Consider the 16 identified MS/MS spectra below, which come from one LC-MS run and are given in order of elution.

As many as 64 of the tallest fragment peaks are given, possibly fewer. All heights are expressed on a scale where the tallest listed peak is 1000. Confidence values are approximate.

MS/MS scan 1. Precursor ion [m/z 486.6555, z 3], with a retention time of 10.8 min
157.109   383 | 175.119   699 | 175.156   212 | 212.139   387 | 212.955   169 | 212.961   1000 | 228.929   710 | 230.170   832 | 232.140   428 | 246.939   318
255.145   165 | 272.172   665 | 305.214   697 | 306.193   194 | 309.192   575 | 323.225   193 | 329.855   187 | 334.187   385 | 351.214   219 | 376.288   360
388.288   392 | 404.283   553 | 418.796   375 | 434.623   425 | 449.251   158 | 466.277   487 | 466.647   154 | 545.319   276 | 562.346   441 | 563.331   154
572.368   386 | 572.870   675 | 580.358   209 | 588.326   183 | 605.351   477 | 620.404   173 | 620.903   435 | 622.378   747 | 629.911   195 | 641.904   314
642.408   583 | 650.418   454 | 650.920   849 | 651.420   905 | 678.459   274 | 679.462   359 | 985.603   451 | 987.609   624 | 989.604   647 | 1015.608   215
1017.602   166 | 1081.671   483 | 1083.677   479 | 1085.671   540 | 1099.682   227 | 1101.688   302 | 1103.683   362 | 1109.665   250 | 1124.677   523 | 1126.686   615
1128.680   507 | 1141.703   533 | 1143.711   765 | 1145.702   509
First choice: [TMTpro]-VK[TMTpro]PPRPR 90%
Labelled peaks:
157.109  y1-H2O
175.119  y1
255.145  y2-NH3
272.172  y2
305.214  intact tag
376.288  a1
404.283  b1
418.796  b2^2
605.351  y5-NH3
622.378  y5

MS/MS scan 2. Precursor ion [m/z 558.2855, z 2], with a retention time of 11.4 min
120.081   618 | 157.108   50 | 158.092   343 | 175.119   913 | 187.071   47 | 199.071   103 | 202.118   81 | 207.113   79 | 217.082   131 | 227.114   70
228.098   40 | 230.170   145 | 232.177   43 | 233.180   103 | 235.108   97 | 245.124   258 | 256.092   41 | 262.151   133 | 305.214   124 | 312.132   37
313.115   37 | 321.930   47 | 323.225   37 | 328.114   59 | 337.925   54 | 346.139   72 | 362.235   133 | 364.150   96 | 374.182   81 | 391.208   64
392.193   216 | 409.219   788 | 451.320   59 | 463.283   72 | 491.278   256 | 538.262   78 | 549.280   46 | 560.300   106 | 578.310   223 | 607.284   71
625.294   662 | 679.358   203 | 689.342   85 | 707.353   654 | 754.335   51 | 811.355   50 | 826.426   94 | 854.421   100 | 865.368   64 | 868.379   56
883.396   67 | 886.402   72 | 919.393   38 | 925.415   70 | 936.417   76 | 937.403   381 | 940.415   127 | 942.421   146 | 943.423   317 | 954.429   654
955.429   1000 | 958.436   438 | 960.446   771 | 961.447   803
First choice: [TMTpro]-GESEFSR 99%
Labelled peaks:
120.081  imm(F)
157.108  y1-H2O
158.092  y1-NH3
175.119  y1
199.071  internal-ES-H2O
207.113  internal-FS-CO
217.082  internal-ES
235.108  internal-FS
245.124  y2-NH3
262.151  y2
305.214  intact tag
346.139  internal-SEF-H2O
362.235  b1
364.150  internal-SEF
391.208  y3-H2O
392.193  y3-NH3
409.219  y3
463.283  a2
491.278  b2
538.262  y4
549.280  p-H2O^2
560.300  b3-H2O
578.310  b3
607.284  y5-H2O
625.294  y5
679.358  a4
689.342  b4-H2O
707.353  b4
754.335  y6
826.426  a5
854.421  b5

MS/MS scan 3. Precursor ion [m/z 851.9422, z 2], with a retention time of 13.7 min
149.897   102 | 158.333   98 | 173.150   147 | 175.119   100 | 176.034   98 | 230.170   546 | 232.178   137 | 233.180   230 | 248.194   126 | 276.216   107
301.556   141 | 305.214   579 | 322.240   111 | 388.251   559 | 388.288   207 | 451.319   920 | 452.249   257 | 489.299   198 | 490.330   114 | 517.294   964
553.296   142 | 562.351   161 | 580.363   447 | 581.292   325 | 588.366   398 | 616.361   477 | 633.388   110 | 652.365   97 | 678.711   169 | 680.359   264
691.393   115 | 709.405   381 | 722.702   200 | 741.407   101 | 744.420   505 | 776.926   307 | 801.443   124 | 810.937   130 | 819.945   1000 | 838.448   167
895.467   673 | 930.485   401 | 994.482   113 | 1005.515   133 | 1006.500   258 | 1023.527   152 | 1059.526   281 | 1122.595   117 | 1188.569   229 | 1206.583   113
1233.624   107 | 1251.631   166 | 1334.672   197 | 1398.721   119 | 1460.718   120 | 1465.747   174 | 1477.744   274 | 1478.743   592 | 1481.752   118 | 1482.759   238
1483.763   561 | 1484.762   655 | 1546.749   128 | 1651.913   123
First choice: [TMTpro]-M[Oxidation]EVQGEEEK[TMTpro] 99%
Labelled peaks:
305.214  intact tag
451.319  y1
452.249  b1
517.294  b2-CH4SO
553.296  a2
562.351  y2-H2O
580.363  y2
581.292  b2
616.361  b3-CH4SO
652.365  a3
680.359  b3
691.393  y3-H2O
709.405  y3
744.420  b4-CH4SO
801.443  b5-CH4SO
819.945  p-CH4SO^2
838.448  y4
895.467  y5
930.485  b6-CH4SO
994.482  b6
1005.515  y6-H2O
1006.500  y6-NH3
1023.527  y6
1059.526  b7-CH4SO
1122.595  y7
1188.569  b8-CH4SO
1233.624  y8-H2O
1251.631  y8

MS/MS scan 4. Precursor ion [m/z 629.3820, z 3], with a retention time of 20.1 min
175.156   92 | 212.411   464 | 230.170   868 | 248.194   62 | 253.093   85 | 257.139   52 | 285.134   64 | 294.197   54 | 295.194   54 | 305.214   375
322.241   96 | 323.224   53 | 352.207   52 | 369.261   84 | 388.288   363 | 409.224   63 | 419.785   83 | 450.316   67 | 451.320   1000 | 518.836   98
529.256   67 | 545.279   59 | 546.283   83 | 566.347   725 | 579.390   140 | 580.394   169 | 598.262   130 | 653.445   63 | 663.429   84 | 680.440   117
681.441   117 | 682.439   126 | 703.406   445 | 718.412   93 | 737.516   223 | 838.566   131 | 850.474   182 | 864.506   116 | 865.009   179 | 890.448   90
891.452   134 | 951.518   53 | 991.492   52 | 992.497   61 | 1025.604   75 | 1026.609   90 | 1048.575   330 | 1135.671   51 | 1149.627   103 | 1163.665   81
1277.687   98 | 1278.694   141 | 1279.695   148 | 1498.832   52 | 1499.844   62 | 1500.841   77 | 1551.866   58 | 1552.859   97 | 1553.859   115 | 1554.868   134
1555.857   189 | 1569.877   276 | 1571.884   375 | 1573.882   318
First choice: [TMTpro]-K[TMTpro]TPTFHDK[TMTpro] 99%
Labelled peaks:
305.214  intact tag
352.207  y3^2
369.261  b1^2
419.785  b2^2
451.320  y1
518.836  b4^2
566.347  y2
598.262  internal-PTFHD
703.406  y3
718.412  b7^2
737.516  b1
838.566  b2
850.474  y4
951.518  y5
1048.575  y6
1149.627  y7

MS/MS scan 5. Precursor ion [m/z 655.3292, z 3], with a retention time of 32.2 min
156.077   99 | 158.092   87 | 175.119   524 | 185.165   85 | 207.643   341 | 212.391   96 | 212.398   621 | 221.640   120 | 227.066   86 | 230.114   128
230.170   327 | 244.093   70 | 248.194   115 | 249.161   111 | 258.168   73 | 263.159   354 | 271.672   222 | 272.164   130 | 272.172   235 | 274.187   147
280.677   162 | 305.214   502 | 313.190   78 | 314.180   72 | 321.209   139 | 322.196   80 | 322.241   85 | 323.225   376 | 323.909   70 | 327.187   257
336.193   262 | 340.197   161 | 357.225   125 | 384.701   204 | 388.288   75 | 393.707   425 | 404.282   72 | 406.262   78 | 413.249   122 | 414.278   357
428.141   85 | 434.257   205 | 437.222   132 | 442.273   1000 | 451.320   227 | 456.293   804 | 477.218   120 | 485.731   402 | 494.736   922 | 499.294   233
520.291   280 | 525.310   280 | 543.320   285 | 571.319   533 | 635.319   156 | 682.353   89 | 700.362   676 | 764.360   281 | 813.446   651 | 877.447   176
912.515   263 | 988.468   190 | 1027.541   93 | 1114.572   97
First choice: [TMTpro]-HTQDSDVIEDVM[Oxidation]VR 99%
Labelled peaks:
158.092  y1-NH3
175.119  y1
221.640  b1^2
230.114  internal-TQ
244.093  internal-QD
263.159  b2-H2O^2
272.164  b2^2
274.187  y2
305.214  intact tag
327.187  b3-H2O^2
336.193  b3^2
357.225  y3-CH4SO
384.701  b4-H2O^2
393.707  b4^2
414.278  a1
437.222  b5^2
442.273  b1
456.293  y4-CH4SO
485.731  b6-H2O^2
494.736  b6^2
520.291  y4
525.310  b2-H2O
543.320  b2
571.319  y5-CH4SO
635.319  y5
700.362  y6-CH4SO
764.360  y6
813.446  y7-CH4SO
877.447  y7
912.515  y8-CH4SO
988.468  b6
1027.541  y9-CH4SO
1114.572  y10-CH4SO

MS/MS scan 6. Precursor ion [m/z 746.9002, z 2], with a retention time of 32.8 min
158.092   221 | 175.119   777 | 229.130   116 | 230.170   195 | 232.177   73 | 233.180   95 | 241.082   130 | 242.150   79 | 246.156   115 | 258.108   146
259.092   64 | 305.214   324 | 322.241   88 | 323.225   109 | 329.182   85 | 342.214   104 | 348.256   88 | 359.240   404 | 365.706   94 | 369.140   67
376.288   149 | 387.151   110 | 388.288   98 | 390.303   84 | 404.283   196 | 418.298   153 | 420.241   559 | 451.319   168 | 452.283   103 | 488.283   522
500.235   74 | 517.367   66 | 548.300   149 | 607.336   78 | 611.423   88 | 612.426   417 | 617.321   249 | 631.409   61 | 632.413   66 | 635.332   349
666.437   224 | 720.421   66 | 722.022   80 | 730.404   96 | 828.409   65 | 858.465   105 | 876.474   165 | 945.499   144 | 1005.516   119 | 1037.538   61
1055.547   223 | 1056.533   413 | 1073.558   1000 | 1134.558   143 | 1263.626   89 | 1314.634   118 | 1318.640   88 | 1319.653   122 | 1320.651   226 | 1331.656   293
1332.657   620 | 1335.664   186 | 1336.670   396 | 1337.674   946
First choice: [TMTpro]-DQSLQEELAR 99%
Labelled peaks:
158.092  y1-NH3
175.119  y1
229.130  y2-NH3
241.082  internal-EE-H2O
242.150  internal-LQ
246.156  y2
258.108  internal-QE
259.092  internal-EE
305.214  intact tag
329.182  internal-QSL
342.214  y3-NH3
359.240  y3
369.140  internal-QEE-H2O
387.151  internal-QEE
420.241  b1
488.283  y4
500.235  internal-LQEE
548.300  b2
607.336  a3
617.321  y5
635.332  b3
730.404  b4-H2O
858.465  y7
876.474  b5
945.499  y8
1005.516  b6
1055.547  y9-H2O
1056.533  y9-NH3
1073.558  y9
1134.558  b7

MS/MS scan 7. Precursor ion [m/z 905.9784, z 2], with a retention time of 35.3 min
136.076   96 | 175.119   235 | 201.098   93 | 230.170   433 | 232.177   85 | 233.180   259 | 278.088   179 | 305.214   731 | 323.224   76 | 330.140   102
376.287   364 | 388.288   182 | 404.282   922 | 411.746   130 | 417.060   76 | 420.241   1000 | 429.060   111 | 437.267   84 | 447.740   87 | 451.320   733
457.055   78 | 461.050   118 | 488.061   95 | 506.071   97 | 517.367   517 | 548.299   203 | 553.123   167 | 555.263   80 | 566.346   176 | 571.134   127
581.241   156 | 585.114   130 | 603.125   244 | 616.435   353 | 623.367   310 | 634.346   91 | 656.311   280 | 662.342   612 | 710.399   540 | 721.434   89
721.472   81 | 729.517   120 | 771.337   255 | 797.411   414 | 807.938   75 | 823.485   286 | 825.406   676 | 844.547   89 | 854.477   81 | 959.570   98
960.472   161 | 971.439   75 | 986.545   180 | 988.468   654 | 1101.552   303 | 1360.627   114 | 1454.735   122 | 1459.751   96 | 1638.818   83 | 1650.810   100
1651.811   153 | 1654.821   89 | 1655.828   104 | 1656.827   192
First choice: [TMTpro]-DQNYYLSGDK[TMTpro] 99%
Labelled peaks:
136.076  imm(Y)
305.214  intact tag
420.241  b1
451.320  y1
548.299  b2
566.346  y2
623.367  y3
634.346  a3
662.342  b3
710.399  y4
797.411  a4
823.485  y5
825.406  b4
960.472  a5
971.439  b5-NH3
986.545  y6
988.468  b5
1101.552  b6
1360.627  b9

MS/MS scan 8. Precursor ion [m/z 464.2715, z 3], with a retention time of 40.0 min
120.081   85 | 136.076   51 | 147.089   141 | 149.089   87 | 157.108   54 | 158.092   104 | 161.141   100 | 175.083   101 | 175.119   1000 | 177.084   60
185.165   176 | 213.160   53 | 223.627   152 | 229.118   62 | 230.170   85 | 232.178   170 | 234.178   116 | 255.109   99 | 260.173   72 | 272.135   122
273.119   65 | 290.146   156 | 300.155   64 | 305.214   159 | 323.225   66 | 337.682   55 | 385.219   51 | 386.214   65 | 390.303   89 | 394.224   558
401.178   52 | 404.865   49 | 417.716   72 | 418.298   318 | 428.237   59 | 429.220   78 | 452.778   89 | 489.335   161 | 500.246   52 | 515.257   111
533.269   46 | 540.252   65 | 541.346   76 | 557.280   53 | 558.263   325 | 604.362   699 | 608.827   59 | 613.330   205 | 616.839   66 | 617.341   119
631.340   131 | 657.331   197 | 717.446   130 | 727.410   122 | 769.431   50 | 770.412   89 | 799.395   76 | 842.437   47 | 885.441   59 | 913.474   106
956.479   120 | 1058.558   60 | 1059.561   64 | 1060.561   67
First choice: [TMTpro]-LADLVERDR 99%
Labelled peaks:
157.108  y1-H2O
158.092  y1-NH3
175.119  y1
185.165  internal-LV-CO
213.160  internal-LV
223.627  y3^2
229.118  internal-DL
272.135  y2-H2O
273.119  y2-NH3
290.146  y2
300.155  internal-ADL
305.214  intact tag
337.682  y5^2
385.219  y6-H2O^2
390.303  a1
394.224  y6^2
401.178  internal-ERD
418.298  b1
428.237  y3-H2O
429.220  y3-NH3
489.335  b2
500.246  internal-VERD
557.280  y4-H2O
558.263  y4-NH3
604.362  b3
657.331  y5-NH3
717.446  b4
769.431  y6-H2O
770.412  y6-NH3
885.441  y7-NH3
956.479  y8-NH3

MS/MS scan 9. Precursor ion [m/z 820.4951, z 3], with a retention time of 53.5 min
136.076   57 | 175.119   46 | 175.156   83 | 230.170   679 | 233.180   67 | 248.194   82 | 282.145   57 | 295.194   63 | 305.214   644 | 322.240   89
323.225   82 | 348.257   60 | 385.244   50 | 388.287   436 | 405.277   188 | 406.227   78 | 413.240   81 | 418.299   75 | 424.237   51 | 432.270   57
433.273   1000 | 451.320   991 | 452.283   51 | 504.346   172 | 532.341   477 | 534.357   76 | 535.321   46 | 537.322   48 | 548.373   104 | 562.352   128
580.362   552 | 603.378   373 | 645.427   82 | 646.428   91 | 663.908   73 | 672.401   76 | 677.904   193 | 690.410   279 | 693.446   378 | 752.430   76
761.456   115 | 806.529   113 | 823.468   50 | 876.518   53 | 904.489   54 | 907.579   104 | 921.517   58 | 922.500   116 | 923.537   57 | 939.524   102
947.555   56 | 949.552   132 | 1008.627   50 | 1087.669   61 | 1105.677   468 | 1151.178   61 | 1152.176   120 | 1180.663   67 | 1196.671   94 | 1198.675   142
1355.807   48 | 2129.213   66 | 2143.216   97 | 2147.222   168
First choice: [TMTpro]-QVASMTK[TMTpro]PTTIIEK[TMTpro] 99%
Labelled peaks:
305.214  intact tag
405.277  a1
413.240  internal-PTTI
433.273  b1
451.320  y1
504.346  a2
532.341  b2
534.357  internal-TK[TMTpro]
562.352  y2-H2O
580.362  y2
603.378  b3
672.401  b4-H2O
677.904  b7^2
690.410  b4
693.446  y3
752.430  internal-SMTK[TMTpro]
806.529  y4
904.489  b6-H2O
907.579  y5
922.500  b6
1008.627  y6
1087.669  y7-H2O
1105.677  y7

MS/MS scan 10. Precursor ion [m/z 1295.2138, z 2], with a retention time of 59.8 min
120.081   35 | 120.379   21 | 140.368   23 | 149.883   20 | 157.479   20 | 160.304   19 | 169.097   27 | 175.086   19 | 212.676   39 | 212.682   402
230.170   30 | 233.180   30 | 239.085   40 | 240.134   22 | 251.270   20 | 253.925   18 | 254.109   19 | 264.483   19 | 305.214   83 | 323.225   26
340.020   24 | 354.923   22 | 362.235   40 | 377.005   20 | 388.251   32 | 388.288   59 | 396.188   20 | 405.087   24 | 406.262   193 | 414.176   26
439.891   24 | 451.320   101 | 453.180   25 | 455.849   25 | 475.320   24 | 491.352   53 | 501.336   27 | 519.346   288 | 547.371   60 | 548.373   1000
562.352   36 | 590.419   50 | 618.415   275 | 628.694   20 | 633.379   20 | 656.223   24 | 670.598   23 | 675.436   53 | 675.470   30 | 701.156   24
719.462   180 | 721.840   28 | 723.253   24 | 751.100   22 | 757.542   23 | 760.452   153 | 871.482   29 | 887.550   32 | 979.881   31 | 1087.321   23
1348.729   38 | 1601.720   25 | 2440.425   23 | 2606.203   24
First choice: [TMTpro]-TLVTPASASESPAALEPDPK[TMTpro] 90%
Labelled peaks:
169.097  internal-PA
240.134  internal-PAA
305.214  intact tag
406.262  b1
451.320  y1
491.352  a2
501.336  b2-H2O
519.346  b2
548.373  y2
590.419  a3
618.415  b3
719.462  b4
760.452  y4
871.482  y5-H2O
887.550  b6
1348.729  b11

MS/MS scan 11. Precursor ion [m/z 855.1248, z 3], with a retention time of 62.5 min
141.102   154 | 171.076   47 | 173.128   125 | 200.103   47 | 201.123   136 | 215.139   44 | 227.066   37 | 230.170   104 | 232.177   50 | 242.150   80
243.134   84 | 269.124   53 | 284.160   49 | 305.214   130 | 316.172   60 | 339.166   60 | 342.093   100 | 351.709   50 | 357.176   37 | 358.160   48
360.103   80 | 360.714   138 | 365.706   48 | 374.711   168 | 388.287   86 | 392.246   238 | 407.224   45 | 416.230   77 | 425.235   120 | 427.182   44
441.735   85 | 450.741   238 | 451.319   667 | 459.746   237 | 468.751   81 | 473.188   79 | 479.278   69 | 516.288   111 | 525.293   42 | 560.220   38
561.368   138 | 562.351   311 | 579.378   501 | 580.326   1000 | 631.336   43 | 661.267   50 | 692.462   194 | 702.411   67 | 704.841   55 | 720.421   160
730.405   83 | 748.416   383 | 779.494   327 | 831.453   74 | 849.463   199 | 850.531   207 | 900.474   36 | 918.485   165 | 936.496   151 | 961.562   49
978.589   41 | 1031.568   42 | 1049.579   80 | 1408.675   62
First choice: [TMTpro]-SSM[Oxidation]SVTSLEDDLQASIQK[TMTpro] 90%
Labelled peaks:
305.214  intact tag
342.093  internal-EDD-H2O
357.176  internal-DLQ
358.160  internal-LED
360.103  internal-EDD
392.246  b1
451.319  y1
473.188  internal-LEDD
479.278  b2
561.368  y2-H2O
562.351  y2-NH3
579.378  y2
692.462  y3
748.416  b5-CH4SO
779.494  y4
849.463  b6-CH4SO
850.531  y5
936.496  b7-CH4SO
961.562  y6-NH3
978.589  y6
1049.579  b8-CH4SO
1408.675  b11-CH4SO

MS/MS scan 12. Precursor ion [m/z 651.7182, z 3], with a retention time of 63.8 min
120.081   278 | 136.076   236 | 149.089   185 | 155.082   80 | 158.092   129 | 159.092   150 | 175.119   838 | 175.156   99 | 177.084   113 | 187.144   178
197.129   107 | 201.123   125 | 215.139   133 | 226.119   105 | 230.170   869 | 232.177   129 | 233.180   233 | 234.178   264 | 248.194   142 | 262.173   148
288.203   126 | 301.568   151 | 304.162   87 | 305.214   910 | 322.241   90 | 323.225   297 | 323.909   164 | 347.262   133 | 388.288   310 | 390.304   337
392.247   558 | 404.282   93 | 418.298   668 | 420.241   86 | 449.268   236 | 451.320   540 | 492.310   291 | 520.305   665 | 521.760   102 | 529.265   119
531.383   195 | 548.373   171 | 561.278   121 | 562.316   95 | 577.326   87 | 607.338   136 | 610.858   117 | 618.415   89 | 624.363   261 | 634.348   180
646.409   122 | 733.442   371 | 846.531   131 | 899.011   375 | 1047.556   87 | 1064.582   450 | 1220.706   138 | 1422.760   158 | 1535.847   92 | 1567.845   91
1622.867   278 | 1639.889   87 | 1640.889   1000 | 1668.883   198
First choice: [TMTpro]-LISDINK[TMTpro]AWER 99%
Labelled peaks:
158.092  y1-NH3
159.092  imm(W)
175.119  y1
304.162  y2
305.214  intact tag
390.304  a1
418.298  b1
531.383  b2
561.278  y4
610.858  y7^2
618.415  b3
733.442  b4
846.531  b5
1220.706  y7
1422.760  y9
1535.847  y10

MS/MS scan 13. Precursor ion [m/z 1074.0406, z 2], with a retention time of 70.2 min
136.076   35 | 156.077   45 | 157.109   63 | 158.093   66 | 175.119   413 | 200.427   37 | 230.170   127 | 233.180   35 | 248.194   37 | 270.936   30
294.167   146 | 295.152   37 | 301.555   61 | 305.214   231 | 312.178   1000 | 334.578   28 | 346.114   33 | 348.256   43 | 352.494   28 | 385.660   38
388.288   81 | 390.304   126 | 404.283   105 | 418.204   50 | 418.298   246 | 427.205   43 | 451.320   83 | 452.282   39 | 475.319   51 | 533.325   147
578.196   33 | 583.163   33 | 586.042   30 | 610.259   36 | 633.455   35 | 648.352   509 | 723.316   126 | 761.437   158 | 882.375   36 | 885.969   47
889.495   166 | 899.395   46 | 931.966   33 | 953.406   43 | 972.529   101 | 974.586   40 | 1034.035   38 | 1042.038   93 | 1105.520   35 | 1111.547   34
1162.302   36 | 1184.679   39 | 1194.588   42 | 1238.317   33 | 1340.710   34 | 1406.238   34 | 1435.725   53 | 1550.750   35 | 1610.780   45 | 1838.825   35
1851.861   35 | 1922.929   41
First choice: [TMTpro]-IDDLQM[Oxidation]VLNQTEDHR 99%
Labelled peaks:
157.109  y1-H2O
158.093  y1-NH3
175.119  y1
294.167  y2-H2O
295.152  y2-NH3
305.214  intact tag
312.178  y2
390.304  a1
418.298  b1
427.205  y3
533.325  b2
648.352  b3
761.437  b4
882.375  y7-NH3
889.495  b5
899.395  y7
972.529  b6-CH4SO
1042.038  p-CH4SO^2
1111.547  y9
1184.679  b8-CH4SO
1194.588  y10-CH4SO
1435.725  y12-CH4SO
1550.750  y13-CH4SO

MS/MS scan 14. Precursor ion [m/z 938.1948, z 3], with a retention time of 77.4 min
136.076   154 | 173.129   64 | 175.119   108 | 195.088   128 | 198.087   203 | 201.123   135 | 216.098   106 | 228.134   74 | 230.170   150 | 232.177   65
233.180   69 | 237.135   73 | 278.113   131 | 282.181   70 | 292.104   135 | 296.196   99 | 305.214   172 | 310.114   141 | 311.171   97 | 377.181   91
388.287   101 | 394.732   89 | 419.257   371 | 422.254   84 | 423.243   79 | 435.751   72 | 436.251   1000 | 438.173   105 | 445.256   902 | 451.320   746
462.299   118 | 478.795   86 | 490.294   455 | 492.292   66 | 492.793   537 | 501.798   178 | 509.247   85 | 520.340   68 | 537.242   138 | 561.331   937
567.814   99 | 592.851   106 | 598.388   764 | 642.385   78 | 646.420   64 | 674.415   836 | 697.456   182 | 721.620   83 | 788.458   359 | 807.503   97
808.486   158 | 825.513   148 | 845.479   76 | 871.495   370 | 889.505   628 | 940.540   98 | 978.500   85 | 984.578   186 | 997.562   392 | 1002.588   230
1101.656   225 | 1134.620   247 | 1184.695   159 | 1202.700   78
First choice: [TMTpro]-NAALNTIVTVYNVHGDQVFK[TMTpro] with an M+1 precursor 90%
Labelled peaks:
136.076  imm(Y)
173.129  internal-VT-CO
195.088  internal-HG
198.087  internal-NT-H2O
201.123  internal-VT
216.098  internal-NT
228.134  internal-LN
237.135  internal-VH
278.113  internal-YN
305.214  intact tag
310.114  internal-HGD
377.181  internal-VYN
419.257  b1
438.173  internal-HGDQ
451.320  y1
462.299  a2
490.294  b2
561.331  b3
567.814  y7^2
598.388  y2
646.420  a4
674.415  b4
697.456  y3
788.458  b5
807.503  y4-H2O
808.486  y4-NH3
825.513  y4
871.495  b6-H2O
889.505  b6
940.540  y5
984.578  b7-H2O
997.562  y6
1002.588  b7
1101.656  b8
1134.620  y7
1184.695  b9-H2O
1202.700  b9

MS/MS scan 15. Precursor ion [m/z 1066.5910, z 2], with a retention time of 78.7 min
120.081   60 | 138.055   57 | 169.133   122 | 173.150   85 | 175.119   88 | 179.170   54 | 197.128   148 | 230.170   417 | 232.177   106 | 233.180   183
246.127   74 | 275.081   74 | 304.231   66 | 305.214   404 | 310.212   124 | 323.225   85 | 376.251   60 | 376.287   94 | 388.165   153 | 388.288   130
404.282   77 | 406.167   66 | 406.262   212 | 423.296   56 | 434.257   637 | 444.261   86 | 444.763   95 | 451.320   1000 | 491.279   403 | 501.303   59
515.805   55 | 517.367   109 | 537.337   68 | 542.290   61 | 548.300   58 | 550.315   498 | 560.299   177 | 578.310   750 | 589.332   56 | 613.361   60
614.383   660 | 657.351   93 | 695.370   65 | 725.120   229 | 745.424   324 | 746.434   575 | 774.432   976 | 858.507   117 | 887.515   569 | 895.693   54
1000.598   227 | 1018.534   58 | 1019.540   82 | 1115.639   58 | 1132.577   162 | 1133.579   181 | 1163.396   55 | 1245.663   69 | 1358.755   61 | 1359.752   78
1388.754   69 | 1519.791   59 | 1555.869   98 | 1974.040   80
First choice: [TMTpro]-EGSPVLLNC[Carbamidomethyl]LMYK[TMTpro] 99%
Labelled peaks:
169.133  internal-PV-CO
197.128  internal-PV
275.081  internal-NC[Carbamidomethyl]
305.214  intact tag
310.212  internal-PVL
388.165  internal-LNC[Carbamidomethyl]
406.262  a1
423.296  internal-PVLL
434.257  b1
451.320  y1
491.279  b2
537.337  internal-PVLLN
550.315  a3
560.299  b3-H2O
578.310  b3
614.383  y2
657.351  b4-H2O
745.424  y3
746.434  a5
774.432  b5
858.507  y4
887.515  b6
1000.598  b7
1018.534  y5
1132.577  y6
1133.579  y6 13C
1245.663  y7
1358.755  y8
1359.752  y8 13C

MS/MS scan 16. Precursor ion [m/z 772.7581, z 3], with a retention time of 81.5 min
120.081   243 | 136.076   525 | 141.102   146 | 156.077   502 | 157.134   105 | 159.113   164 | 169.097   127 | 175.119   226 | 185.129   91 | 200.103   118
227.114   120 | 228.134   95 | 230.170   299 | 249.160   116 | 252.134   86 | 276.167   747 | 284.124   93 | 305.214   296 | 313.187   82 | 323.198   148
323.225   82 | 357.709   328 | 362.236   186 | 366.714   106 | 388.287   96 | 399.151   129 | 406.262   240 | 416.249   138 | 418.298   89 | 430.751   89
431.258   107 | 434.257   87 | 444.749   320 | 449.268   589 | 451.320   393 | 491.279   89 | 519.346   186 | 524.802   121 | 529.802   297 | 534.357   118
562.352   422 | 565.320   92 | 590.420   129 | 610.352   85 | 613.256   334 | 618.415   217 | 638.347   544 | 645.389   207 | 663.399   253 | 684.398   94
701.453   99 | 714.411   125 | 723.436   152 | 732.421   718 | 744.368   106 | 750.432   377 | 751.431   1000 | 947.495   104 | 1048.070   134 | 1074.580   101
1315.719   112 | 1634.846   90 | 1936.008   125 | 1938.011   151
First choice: [TMTpro]-TLVM[Oxidation]AVYDFDRFSK[TMTpro] 90%
Labelled peaks:
120.081  imm(F)
136.076  imm(Y)
305.214  intact tag
406.262  b1
451.320  y1
519.346  b2
590.420  a3
618.415  b3
701.453  b4-CH4SO
947.495  y13-NH3^2
1634.846  y11-CH4SO

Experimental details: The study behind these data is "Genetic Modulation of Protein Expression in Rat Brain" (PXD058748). The origin of the sample is Rattus norvegicus. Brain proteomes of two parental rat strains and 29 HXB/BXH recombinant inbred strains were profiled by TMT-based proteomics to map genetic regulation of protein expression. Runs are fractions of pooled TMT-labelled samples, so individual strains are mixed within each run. Experimental condition: material: whole brain. The peptides come from proteins digested with trypsin. The spectra come from Orbitrap Fusion, and fragmentation was by HCD.